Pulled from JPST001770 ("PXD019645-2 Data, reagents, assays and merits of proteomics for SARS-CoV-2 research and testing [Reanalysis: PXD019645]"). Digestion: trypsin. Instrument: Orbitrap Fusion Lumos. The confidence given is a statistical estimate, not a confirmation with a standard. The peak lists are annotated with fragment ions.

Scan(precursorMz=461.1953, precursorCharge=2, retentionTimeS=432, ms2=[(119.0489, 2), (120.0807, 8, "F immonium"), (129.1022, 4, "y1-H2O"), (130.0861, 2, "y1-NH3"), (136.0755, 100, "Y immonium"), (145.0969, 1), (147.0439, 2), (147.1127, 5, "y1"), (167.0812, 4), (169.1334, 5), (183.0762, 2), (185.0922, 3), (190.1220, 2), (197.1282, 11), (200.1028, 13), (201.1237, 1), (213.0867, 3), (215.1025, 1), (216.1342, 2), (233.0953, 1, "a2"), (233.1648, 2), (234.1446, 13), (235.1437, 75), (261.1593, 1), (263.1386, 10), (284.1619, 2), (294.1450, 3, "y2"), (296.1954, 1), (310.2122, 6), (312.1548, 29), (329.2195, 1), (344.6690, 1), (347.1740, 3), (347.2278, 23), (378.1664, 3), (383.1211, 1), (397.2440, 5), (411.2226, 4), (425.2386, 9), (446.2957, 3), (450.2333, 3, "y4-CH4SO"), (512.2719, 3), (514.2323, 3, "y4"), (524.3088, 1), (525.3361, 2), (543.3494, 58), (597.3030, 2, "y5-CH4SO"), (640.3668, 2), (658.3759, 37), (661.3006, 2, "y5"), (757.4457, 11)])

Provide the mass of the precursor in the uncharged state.
Taking the proton mass 1.00728 off the m/z and then multiplying by 2 gives 920.376 Da.

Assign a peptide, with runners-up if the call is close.
1. EMFGYM[Oxidation]K	near certain